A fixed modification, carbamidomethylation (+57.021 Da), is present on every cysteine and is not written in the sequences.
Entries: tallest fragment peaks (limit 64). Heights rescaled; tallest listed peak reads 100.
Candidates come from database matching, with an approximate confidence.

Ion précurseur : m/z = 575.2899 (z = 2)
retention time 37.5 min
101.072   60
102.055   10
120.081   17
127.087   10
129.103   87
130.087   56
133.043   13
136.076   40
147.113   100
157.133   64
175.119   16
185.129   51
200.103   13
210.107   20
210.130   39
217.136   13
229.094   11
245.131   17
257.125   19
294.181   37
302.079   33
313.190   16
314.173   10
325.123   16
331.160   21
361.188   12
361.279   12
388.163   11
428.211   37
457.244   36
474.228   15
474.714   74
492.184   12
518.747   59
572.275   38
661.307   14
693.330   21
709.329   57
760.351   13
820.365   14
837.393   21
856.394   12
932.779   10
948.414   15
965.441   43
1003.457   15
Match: LAQQHDYFK 99%
Modifications: none
Molecular formula: C53H76N14O15
Error: +3.3 ppm
Intensity explained: 74%
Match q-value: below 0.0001
Neutral mass: 1148.565 Da
Stretches of unproven order: none
Peak assignments:
101.072   60 (immonium Q)
102.055   10 (?)
120.081   17 (immonium F)
127.087   10 (?)
129.103   87 (y1-H2O)
130.087   56 (y1-NH3)
133.043   13 (?)
136.076   40 (immonium Y)
147.113   100 (y1)
157.133   64 (a2)
175.119   16 (?)
185.129   51 (b2)
200.103   13 (internal AQ)
210.107   20 (?)
210.130   39 (?)
217.136   13 (?)
229.094   11 (?)
245.131   17 (?)
257.125   19 (internal QQ)
294.181   37 (y2)
302.079   33 (?)
313.190   16 (b3)
314.173   10 (?)
325.123   16 (?)
331.160   21 (?)
361.188   12 (?)
361.279   12 (?)
388.163   11 (?)
428.211   37 (?)
457.244   36 (y3)
474.228   15 (y7-H2O++)
474.714   74 (y7-NH3++)
492.184   12 (?)
518.747   59 (y8++)
572.275   38 (y4)
661.307   14 (?)
693.330   21 (b6)
709.329   57 (y5)
760.351   13 (?)
820.365   14 (y6-NH3)
837.393   21 (y6)
856.394   12 (b7)
932.779   10 (?)
948.414   15 (y7-NH3)
965.441   43 (y7)
1003.457   15 (b8)

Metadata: The sample: organism: Liquorilactobacillus hordei; strain: TMW 1.1822; material: whole culture cells; treatment: none (single culture); time: 10 hour; medium: water kefir medium. Digestion of the proteins employed trypsin. Peptides were fragmented with HCD and the spectra were recorded on Q Exactive HF.